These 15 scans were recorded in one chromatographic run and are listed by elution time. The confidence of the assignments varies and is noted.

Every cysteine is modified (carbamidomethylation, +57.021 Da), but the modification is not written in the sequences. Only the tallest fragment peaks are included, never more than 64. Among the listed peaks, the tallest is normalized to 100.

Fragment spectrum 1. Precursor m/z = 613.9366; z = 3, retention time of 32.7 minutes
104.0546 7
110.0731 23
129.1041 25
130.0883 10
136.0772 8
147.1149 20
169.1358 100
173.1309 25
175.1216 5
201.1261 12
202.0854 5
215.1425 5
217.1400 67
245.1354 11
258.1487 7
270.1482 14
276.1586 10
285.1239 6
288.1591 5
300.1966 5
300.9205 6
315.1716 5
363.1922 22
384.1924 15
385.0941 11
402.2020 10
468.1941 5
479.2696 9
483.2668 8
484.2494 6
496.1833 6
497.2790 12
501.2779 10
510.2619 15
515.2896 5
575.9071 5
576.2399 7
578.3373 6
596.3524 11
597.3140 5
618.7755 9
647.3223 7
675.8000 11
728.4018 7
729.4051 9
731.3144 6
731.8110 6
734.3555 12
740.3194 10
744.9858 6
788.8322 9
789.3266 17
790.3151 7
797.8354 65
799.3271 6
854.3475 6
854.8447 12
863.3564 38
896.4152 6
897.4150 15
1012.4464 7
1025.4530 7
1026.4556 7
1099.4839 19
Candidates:
1) LMDENHSDYSHFSEK via the M+1 peak (very high, 99%)
Mods: none
Molecular formula: C78H111N21O29S
Cleavages seen: 14 of 14
Explained peaks: M immonium (104.05); H immonium (110.07); y1-H2O (129.10); y1-NH3 (130.09); Y immonium (136.08); y1 (147.11); a2 (217.14); b2 (245.14); y2-H2O (258.15); y2 (276.16); y3 (363.19); internal DENH (496.18); y4 (510.26); y14+++ (575.91); y14+++ M+1 (576.24); y10++ (618.78); y5 (647.32); y11++ (675.80); y12-H2O++ (731.31); y12-NH3++ (731.81); y6 (734.36); y12++ (740.32); y13-H2O++ (788.83); y13-NH3++ (789.33); y13++ (797.84); y14-H2O++ (854.35); y14-NH3++ (854.84); y14++ (863.36); y7 (897.42); y8 (1012.45); y9 (1099.48)

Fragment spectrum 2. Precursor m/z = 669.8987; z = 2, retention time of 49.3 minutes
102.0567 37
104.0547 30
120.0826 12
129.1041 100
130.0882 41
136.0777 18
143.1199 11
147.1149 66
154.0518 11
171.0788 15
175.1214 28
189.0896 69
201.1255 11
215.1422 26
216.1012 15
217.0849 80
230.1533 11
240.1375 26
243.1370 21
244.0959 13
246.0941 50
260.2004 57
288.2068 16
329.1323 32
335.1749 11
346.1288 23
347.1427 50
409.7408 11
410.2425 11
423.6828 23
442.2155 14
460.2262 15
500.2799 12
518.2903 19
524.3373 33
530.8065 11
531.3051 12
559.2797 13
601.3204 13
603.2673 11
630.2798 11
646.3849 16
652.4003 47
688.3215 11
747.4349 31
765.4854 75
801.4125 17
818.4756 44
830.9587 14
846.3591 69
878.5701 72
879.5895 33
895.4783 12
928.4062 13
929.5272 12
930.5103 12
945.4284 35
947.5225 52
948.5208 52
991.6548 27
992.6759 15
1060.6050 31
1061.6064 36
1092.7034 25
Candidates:
1) MNTLLLQHVIR via the M+1 peak (very high, 99%)
Mods: none
Molecular formula: C59H104N18O15S
Cleavages seen: 8 of 10
Explained peaks: M immonium (104.05); y1 (175.12); b2 (246.09); y2 (288.21); b3-H2O (329.13); b3 (347.14); b4-H2O (442.22); b4 (460.23); y4 (524.34); y5 (652.40); y6 (765.49); y7 (878.57); y8 (991.65); y9 (1092.70)

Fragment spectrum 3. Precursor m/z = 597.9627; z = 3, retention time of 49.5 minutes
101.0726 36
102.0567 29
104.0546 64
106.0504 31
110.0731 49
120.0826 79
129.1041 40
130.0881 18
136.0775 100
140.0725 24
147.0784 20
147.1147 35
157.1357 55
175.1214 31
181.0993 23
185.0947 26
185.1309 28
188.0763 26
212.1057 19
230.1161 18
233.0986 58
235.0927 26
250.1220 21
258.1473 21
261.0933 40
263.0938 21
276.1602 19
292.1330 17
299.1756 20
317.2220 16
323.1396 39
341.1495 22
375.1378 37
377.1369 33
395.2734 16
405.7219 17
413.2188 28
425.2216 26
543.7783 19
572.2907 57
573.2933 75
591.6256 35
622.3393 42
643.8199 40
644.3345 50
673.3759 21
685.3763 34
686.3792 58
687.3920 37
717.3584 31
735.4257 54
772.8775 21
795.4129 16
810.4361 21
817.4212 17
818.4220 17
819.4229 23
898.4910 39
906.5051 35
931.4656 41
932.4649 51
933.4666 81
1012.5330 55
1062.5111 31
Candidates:
1) QTQFAEFEHFIHEK via the M+1 peak (very high, 98%)
Mods: none
Molecular formula: C83H115N21O24
Cleavages seen: 9 of 13
Explained peaks: a1 (101.07); E immonium (102.06); H immonium (110.07); F immonium (120.08); y1-H2O (129.10); y1-NH3 (130.09); y1 (147.11); b2-H2O (212.11); b2 (230.12); y2-H2O (258.15); y2 (276.16); b3-NH3 (341.15); y6++ (405.72); y3 (413.22); y8++ (543.78); p-H2O+++ (591.63); y10++ (643.82); y5 (673.38); y11++ (717.36); y12-NH3++ (772.88); y6 (810.44)

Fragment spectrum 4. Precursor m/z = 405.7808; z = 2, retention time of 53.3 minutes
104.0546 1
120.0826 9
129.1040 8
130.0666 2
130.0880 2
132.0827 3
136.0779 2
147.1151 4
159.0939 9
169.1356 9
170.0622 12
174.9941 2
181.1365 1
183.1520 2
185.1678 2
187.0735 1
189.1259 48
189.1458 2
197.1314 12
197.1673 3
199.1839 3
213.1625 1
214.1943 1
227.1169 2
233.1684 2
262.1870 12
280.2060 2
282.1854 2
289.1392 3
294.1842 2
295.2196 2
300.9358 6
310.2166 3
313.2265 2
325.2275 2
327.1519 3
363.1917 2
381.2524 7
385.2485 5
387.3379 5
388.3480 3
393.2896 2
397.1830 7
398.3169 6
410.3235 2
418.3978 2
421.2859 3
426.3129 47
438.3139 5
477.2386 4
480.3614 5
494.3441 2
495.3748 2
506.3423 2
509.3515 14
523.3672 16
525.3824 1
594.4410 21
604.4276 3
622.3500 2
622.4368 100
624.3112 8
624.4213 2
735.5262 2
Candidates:
1) KLAIPVIG (high, 95%)
Mods: none
Molecular formula: C39H71N9O9
Error: +11.8 ppm
Cleavages seen: 5 of 7
Explained peaks: internal PV-CO (169.14); internal VI-CO (185.17); y2 (189.13); internal PV (197.13); internal VI (213.16); a2 (214.19); b5++ (262.19); internal AIP (282.19); b3-H2O (295.22); internal IPV (310.22); b3 (313.23); internal AIPV (381.25); y4 (385.25); a4 (398.32); b4 (426.31); a5 (495.37); b5-NH3 (506.34); b5 (523.37); a6 (594.44); b6-H2O (604.43); b6 (622.44); b7 (735.53)

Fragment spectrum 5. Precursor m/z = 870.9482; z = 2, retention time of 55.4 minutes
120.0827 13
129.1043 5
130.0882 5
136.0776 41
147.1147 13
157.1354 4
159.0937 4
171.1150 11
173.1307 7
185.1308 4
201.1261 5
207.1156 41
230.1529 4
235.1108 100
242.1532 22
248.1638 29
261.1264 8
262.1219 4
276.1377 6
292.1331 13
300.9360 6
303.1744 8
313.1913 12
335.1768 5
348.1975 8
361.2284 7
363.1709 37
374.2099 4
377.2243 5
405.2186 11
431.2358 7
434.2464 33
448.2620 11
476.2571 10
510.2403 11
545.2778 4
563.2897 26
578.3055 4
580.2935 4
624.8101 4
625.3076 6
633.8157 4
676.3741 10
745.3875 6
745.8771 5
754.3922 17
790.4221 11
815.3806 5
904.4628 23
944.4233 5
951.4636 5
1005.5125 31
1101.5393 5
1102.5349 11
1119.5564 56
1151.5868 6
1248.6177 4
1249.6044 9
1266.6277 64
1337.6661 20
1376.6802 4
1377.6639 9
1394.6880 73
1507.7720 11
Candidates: unidentified

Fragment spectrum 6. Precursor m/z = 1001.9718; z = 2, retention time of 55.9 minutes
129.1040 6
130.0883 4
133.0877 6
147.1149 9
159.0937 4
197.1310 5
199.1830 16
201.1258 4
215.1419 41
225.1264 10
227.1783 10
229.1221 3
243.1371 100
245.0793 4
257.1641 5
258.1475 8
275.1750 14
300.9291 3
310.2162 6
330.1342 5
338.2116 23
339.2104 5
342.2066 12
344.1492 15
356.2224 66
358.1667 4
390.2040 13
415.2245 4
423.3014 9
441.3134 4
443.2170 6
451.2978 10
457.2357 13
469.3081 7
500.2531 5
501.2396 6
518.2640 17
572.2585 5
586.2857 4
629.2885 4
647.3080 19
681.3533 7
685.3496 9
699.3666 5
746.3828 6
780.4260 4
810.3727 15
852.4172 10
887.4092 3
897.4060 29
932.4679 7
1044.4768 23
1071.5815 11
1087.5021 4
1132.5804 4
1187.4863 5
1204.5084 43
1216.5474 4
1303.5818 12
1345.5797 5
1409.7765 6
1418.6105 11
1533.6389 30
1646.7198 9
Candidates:
1) ELLIDDVCFSYEQDQK via the M+1 peak (very high, 99%)
Mods: only the fixed ones
Molecular formula: C87H132N20O32S
Cleavages seen: 14 of 15
Explained peaks: y1-H2O (129.10); y1-NH3 (130.09); y1 (147.11); internal LL-CO (199.18); internal ID-CO (201.13); a2 (215.14); b2-H2O (225.13); internal LL (227.18); internal ID (229.12); b2 (243.14); y2-H2O (257.16); y2-NH3 (258.15); y2 (275.18); internal DDV (330.13); b3-H2O (338.21); internal LID (342.21); internal IDD (344.15); b3 (356.22); y3 (390.20); a4 (441.31); internal IDDV (443.22); b4-H2O (451.30); internal LIDD (457.24); b4 (469.31); y4-H2O (500.25); y4-NH3 (501.24); y4 (518.26); y5 (647.31); b6-H2O (681.35); b6 (699.37); b7-H2O (780.43); y6 (810.37); y7 (897.41); y8 (1044.48); y9-NH3 (1187.49); y9 (1204.51); y10 (1303.58); y11 (1418.61); y12 (1533.64); y13 (1646.72)

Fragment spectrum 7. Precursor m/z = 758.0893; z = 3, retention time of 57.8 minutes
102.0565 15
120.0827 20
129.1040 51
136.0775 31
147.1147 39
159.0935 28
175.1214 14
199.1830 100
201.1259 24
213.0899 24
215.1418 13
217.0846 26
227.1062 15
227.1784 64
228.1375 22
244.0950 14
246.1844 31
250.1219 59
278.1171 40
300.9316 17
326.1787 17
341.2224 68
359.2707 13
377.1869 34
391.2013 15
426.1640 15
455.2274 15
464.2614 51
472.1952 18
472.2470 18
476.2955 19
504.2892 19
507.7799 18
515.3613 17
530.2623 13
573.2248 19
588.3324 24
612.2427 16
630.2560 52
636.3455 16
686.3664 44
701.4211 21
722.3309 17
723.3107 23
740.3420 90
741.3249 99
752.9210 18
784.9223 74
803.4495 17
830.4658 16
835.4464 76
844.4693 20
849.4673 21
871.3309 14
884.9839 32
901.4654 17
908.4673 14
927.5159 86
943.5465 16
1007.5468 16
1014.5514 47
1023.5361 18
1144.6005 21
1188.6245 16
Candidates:
1) LLNYVTPDIVHVMM[Oxidation]N[Deamidated]GVIVK (low, 60%)
2) LLNYVTPDIVHVM[Oxidation]MN[Deamidated]GVIVK (low, 40%)
The site of the modification is ambiguous.
Explained peaks under the best match: y1-H2O (129.10); Y immonium (136.08); y1 (147.11); a2 (199.18); b2 (227.18); y2 (246.18); b3 (341.22); y3 (359.27); internal NYV (377.19); internal LNY (391.20); a4 (476.30); b4 (504.29); y5 (515.36); y14-CH4SO++ (752.92); y14++ (784.92); y15-CH4SO++ (803.45); y15++ (835.45); y8-CH4SO (844.47); y16++ (884.98); y8 (908.47); y9-CH4SO (943.55); y9 (1007.55); y18++ (1023.54); y10 (1144.60)

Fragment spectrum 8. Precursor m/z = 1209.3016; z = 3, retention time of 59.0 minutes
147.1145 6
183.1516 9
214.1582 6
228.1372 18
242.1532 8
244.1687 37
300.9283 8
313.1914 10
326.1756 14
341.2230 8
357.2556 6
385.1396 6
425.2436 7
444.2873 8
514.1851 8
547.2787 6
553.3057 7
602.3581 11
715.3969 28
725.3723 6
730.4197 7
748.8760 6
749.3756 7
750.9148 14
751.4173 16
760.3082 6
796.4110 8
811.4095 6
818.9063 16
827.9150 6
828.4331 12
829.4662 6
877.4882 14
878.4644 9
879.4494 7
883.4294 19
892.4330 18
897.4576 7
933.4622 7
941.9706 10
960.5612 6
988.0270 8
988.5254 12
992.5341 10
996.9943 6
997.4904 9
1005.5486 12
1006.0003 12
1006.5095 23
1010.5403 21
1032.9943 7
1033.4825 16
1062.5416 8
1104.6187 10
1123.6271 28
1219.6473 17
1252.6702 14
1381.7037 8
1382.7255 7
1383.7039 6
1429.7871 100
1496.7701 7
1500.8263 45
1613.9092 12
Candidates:
1) YPVLHDATIIEEDGTEVQIAPIDVQFQSASLPK via the M+2 peak (very high, 99%)
Mods: none
Molecular formula: C163H255N39O54
Cleavages seen: 23 of 32
Explained peaks: y1 (147.11); internal QI-CO (214.16); internal VQ (228.14); internal QI (242.15); y2 (244.17); internal QIA (313.19); internal PID (326.18); internal VQI (341.22); y3 (357.26); internal PIDV (425.24); y4 (444.29); internal PIDVQ (553.31); y6 (602.36); y13++ (715.40); b6 (725.37); y7 (730.42); b13++ (748.88); b13++ M+1 (749.38); y14++ (750.91); y14++ M+1 (751.42); b7 (796.41); b15-H2O++ (818.91); b15++ (827.92); y8 (877.49); b8-H2O (879.45); b16-H2O++ (883.43); b16++ (892.43); b8 (897.46); b17++ (941.97); y9-NH3 (988.53); b9-H2O (992.53); b18-H2O++ (996.99); b18-NH3++ (997.49); y9 (1005.55); b18++ (1006.00); b18++ M+1 (1006.51); b9 (1010.54); b19++ (1062.54); y10 (1104.62); b10 (1123.63); y11 (1219.65); b11 (1252.67); y13 (1429.79); y14 (1500.83); y15 (1613.91)

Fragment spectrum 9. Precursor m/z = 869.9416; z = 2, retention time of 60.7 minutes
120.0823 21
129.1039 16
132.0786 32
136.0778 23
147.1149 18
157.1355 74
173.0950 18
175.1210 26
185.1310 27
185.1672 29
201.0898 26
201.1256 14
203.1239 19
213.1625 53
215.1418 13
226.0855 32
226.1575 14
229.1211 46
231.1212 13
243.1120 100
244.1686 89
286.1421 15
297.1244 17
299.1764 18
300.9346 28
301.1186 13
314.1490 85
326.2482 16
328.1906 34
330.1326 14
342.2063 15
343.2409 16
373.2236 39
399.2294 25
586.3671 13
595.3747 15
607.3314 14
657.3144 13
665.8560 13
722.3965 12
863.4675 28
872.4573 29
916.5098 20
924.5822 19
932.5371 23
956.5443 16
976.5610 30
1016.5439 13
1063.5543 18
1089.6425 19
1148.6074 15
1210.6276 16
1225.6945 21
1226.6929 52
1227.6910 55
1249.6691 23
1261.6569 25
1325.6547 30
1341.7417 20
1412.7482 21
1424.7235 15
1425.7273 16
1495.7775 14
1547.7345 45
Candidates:
1) NQAVDFDDLIM[Oxidation]LTAR via the M+1 peak (very high, 99%)
Mods: oxidation on M11
Molecular formula: C74H120N20O26S
Cleavages seen: 7 of 14
Explained peaks: F immonium (120.08); y1 (175.12); b2-NH3 (226.09); b2 (243.11); internal AVD (286.14); b3-NH3 (297.12); internal QAV (299.18); b3 (314.15); internal DLI (342.21); y5 (607.33); y9 (1063.55); y10 (1210.63); y11-CH4SO (1261.66); y11 (1325.65); y12 (1424.72); y12 M+1 (1425.73)

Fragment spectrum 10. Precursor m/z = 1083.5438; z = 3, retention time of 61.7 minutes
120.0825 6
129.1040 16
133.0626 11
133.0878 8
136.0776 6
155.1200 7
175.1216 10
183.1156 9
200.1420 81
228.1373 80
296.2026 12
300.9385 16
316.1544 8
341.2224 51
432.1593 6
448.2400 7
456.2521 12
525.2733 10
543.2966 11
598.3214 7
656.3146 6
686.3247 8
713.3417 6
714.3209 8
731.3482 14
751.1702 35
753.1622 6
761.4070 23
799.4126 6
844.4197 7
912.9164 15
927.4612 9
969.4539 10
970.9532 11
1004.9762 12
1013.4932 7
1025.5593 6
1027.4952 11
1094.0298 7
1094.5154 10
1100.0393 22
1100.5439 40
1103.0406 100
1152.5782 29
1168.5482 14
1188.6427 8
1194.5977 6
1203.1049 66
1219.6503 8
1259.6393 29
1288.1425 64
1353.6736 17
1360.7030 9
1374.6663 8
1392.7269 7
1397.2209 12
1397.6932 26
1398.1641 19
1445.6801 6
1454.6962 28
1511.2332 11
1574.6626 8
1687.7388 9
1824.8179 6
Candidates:
1) NLIDSMGITVPVALHLD[Dehydrated]HGDYEDALECIR (low, 45%)
2) NLIDSMGITVPVALHLDHGD[Dehydrated]YEDALECIR (low, 45%)
The site of the modification is ambiguous.
Explained peaks under the best match: Y immonium (136.08); y1 (175.12); a2 (200.14); b2 (228.14); internal VPV (296.20); internal IDS (316.15); b3 (341.22); y3 (448.24); b4 (456.25); b5-H2O (525.27); b6-H2O (656.31); b7-H2O (713.34); b7-NH3 (714.32); b7 (731.35); y6 (761.41); b8 (844.42); y15++ (912.92); b9-H2O (927.46); y16++ (969.45); y17++ (1004.98); y19-H2O++ (1094.03); y19-NH3++ (1094.52); y19++ (1103.04); y20++ (1152.58); y9 (1168.55); y21-NH3++ (1194.60); y21++ (1203.10); y22++ (1259.64); y23++ (1288.14); y24++ (1353.67); y26-H2O++ (1445.68); y26++ (1454.70); y27++ (1511.23); y13 (1574.66); y14 (1687.74); y15 (1824.82)

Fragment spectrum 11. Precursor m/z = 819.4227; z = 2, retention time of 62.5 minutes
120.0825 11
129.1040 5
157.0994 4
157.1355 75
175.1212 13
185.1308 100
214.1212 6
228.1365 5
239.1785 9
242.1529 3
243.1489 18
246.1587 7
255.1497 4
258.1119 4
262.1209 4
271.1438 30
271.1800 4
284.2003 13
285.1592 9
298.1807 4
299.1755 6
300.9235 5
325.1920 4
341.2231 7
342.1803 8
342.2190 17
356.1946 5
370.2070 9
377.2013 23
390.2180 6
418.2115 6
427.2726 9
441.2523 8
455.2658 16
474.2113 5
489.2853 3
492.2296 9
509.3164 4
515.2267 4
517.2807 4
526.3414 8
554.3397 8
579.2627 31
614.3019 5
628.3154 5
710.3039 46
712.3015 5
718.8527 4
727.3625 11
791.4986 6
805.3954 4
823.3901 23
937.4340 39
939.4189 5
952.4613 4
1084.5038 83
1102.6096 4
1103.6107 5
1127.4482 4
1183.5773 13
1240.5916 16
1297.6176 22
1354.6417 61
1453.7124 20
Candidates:
1) AIVGGGVFNLMSDMAR (very high, 99%)
Mods: none
Molecular formula: C70H116N20O21S2
Error: +14.8 ppm
Cleavages seen: 14 of 15
Explained peaks: F immonium (120.08); internal VG-CO (129.10); internal VG (157.10); a2 (157.14); y1 (175.12); b2 (185.13); internal VGG (214.12); internal NL (228.14); y2 (246.16); internal FN (262.12); internal VGGG (271.14); b3 (284.20); b4 (341.22); y3 (377.20); internal GVFN (418.21); a6 (427.27); b6 (455.27); y4 (492.23); a7 (526.34); b7 (554.34); y5 (579.26); y6 (710.30); y14-NH3++ (718.85); y14++ (727.36); y7 (823.39); y8 (937.43); y9 (1084.50); y10 (1183.58); y11 (1240.59); y12 (1297.62); y13 (1354.64); y14 (1453.71)

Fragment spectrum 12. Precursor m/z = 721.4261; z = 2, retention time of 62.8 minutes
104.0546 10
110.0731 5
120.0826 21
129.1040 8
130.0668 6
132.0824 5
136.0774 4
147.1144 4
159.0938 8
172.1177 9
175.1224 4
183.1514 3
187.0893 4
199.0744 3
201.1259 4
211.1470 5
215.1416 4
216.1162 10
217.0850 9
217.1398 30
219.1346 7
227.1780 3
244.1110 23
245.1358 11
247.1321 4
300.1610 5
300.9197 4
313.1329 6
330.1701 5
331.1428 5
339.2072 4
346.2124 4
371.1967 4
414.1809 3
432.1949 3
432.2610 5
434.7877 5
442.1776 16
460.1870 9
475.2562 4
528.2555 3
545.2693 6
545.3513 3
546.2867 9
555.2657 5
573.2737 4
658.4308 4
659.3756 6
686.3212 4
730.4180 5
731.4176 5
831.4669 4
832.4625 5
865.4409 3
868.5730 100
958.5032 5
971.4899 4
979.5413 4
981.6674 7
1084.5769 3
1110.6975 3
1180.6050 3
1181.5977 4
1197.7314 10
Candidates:
1) GWSEIPILIVSAR via the M+1 peak (very high, 99%)
Mods: none
Molecular formula: C67H109N17O18
Cleavages seen: 8 of 12
Explained peaks: W immonium (159.09); y1 (175.12); internal IP-CO (183.15); internal SE-H2O (199.07); internal IP (211.15); a2 (216.12); internal SE (217.09); internal IL (227.18); b2 (244.11); b3-H2O (313.13); internal SEI (330.17); b3 (331.14); a4 (432.19); y4 (432.26); y8++ (434.79); b4-H2O (442.18); b4 (460.19); y5 (545.35); b5-H2O (555.27); b5 (573.27); y6 (658.43); y8 (868.57); y9 (981.67); y10 (1110.70); y11 (1197.73)

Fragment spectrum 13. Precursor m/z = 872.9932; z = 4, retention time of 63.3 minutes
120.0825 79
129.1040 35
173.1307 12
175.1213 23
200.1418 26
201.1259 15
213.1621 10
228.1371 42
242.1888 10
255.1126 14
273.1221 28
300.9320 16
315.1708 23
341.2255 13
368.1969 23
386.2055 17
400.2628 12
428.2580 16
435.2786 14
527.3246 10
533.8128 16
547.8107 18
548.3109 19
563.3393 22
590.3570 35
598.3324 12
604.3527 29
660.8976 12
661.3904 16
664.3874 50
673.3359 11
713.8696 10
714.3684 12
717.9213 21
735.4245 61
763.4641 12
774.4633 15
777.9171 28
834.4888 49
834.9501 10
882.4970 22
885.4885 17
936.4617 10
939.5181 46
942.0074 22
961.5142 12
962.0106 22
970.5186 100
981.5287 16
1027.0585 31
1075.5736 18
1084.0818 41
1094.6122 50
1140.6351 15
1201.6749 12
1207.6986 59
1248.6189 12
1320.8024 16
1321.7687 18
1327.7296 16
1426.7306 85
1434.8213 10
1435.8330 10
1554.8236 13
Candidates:
1) LSNIVVHAPYIINLGNTIKPENFGFATQFLR via the M+2 peak (very high, 99%)
Mods: none
Molecular formula: C163H252N42O43
Cleavages seen: 20 of 30
Explained peaks: F immonium (120.08); a2 (173.13); y1 (175.12); internal NI-CO (200.14); b2 (201.13); internal IV (213.16); internal NI (228.14); internal IK (242.19); internal GNT-H2O (255.11); internal GNT (273.12); b3 (315.17); internal IIN (341.23); internal LGNT (386.21); a4 (400.26); b4 (428.26); y3 (435.28); b5 (527.32); b10++ (547.81); b10++ M+1 (548.31); y4 (563.34); b11++ (604.35); b12++ (660.90); y5 (664.39); y12++ (713.87); y12++ M+1 (714.37); b13++ (717.92); y6 (735.42); b14++ (774.46); y13++ (777.92); b8 (834.49); y7 (882.50); y8 (939.52); y16++ (942.01); y17-H2O++ (961.51); y17-NH3++ (962.01); y17++ (970.52); y18++ (1027.06); y19-NH3++ (1075.57); y19++ (1084.08); b10 (1094.61); y20++ (1140.64); b11 (1207.70); y12 (1426.73); b13 (1434.82); b13 M+1 (1435.83); y13 (1554.82)

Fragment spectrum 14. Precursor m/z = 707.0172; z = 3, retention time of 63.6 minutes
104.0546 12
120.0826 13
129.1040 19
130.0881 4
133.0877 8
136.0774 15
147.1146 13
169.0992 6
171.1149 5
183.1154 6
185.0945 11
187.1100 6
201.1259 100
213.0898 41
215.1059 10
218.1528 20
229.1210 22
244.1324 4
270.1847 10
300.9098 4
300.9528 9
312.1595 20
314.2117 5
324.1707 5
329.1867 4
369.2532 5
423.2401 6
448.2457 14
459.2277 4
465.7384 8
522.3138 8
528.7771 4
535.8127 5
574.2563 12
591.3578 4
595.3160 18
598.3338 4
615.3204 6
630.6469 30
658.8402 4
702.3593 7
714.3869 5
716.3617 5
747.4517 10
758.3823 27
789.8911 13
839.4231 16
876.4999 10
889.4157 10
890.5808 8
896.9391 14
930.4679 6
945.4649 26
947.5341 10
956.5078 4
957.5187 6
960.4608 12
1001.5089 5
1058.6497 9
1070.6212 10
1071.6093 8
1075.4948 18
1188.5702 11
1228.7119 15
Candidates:
1) DLPDVFDKLDAMYFTEAK via the M+1 peak (very high, 99%)
Mods: none
Molecular formula: C97H144N20O31S
Cleavages seen: 14 of 17
Explained peaks: M immonium (104.05); F immonium (120.08); y1-H2O (129.10); y1-NH3 (130.09); Y immonium (136.08); y1 (147.11); internal PD-CO (185.09); internal DV-CO (187.11); a2 (201.13); internal PD (213.09); internal DV (215.11); y2 (218.15); b2 (229.12); internal DK (244.13); internal PDV (312.16); y3-H2O (329.19); y4 (448.25); internal PDVF (459.23); b8++ (465.74); internal PDVFD (574.26); y5 (595.32); y16+++ (630.65); y11++ (658.84); internal PDVFDK (702.36); y6 (758.38); y13++ (789.89); y14++ (839.42); y7 (889.42); y15++ (896.94); b8 (930.47); y16++ (945.46); y8 (960.46); y9 (1075.49); y10 (1188.57)

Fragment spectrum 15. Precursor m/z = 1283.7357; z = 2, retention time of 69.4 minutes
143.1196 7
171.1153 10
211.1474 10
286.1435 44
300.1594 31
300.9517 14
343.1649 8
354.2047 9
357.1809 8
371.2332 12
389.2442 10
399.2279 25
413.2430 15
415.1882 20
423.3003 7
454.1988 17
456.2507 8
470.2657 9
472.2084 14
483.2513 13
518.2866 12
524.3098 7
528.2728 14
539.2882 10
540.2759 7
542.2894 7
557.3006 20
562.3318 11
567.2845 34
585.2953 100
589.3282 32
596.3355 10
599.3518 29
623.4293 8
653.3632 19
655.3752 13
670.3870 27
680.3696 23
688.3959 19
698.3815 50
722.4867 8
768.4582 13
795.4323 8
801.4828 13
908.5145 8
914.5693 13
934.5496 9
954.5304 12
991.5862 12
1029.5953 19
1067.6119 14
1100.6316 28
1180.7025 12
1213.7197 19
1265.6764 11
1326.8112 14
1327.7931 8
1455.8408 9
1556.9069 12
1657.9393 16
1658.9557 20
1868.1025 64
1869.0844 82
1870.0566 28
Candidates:
1) GIDLGELPITTELLADLLVAEIEK via the M+1 peak (very high, 99%)
Mods: none
Molecular formula: C116H197N25O39
Cleavages seen: 20 of 23
Explained peaks: a2 (143.12); b2 (171.12); internal LP (211.15); b3 (286.14); internal LGE (300.16); y3-H2O (371.23); y3 (389.24); b4 (399.23); internal LGEL (413.24); internal DLGE (415.19); b5 (456.25); y4 (518.29); internal PITTE (542.29); a6 (557.30); b6-H2O (567.28); b6 (585.30); y5 (589.33); internal PITTEL (655.38); y6-H2O (670.39); b7-H2O (680.37); y6 (688.40); b7 (698.38); b8 (795.43); y7 (801.48); b9 (908.51); y8 (914.57); y17++ (934.55); y9 (1029.60); y10 (1100.63); y11 (1213.72); y12 (1326.81); y13 (1455.84); y14 (1556.91); y15 (1657.94); y15 M+1 (1658.96); y17 (1868.10)

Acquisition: The sample: material: bacterial cells; medium: meat simulation medium; time: exponential growth phase. The enzyme used for digestion was trypsin. MS instrument: Q Exactive HF-X | fragmentation: HCD.